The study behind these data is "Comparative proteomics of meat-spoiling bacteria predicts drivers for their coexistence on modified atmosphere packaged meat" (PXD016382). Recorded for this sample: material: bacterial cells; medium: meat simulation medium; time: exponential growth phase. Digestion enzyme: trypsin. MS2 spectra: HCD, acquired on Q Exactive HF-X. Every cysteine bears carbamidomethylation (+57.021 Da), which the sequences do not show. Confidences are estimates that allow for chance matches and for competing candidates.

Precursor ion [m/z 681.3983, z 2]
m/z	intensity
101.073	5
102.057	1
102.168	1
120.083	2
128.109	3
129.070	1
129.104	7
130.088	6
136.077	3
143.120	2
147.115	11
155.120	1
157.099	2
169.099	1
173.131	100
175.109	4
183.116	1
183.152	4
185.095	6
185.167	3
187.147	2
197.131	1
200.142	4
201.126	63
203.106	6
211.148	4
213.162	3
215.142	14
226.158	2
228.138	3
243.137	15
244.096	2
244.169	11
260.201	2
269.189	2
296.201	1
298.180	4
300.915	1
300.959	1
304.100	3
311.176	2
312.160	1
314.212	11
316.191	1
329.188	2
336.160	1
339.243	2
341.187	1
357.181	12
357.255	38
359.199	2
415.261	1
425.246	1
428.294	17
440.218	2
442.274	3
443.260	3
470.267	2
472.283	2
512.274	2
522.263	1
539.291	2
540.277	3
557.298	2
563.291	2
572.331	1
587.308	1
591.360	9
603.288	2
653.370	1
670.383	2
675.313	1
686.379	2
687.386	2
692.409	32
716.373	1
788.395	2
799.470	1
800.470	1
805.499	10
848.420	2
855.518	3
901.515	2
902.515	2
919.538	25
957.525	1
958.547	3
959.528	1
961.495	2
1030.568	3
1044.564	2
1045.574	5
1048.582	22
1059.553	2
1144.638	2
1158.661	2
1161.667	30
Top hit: TVLENITYAPIK 0.99
Modifications: none; Backbone bonds with an ion: 10 of 11; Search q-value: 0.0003; Species: Brochothrix thermosphacta
Matched peaks: 147.12 (y1 +K) | 260.20 (y2 +I) | 357.26 (y3 +P) | 428.29 (y4 +A) | 591.36 (y5 +Y) | 692.41 (y6 +T) | 805.50 (y7 +I) | 919.54 (y8 +N) | 1048.58 (y9 +E) | 1161.67 (y10 +L) | 201.13 (b2 +TV) | 314.21 (b3 +L) | 443.26 (b4 +E) | 557.30 (b5 +N) | 670.38 (b6 +I) | 129.10 (y1-H2O) | 130.09 (y1-NH3) | 339.24 (y3-H2O) | 902.52 (y8-NH3) | 1030.57 (y9-H2O) | 1144.64 (y10-NH3) | 572.33 (y10-H2O^2+) | 183.12 (b2-H2O) | 296.20 (b3-H2O) | 425.25 (b4-H2O) | 539.29 (b5-H2O) | 540.28 (b5-NH3) | 173.13 (a2) | 415.26 (a4) | 169.10 (int AP) | 183.15 (int PI-CO) | 185.17 (int VL-CO) | 187.15 (int IT-CO) | 197.13 (int IT-H2O) | 200.14 (int NI-CO) | 211.15 (int PI) | 213.16 (int VL) | 215.14 (int IT) | 228.14 (int NI) | 243.14 (int LE) | 244.10 (int EN) | 311.18 (int NIT-H2O) | 329.19 (int NIT) | 336.16 (int TYA) | 357.18 (int LEN) | 470.27 (int LENI) | 102.06 (Imm-E) | 136.08 (Imm-Y)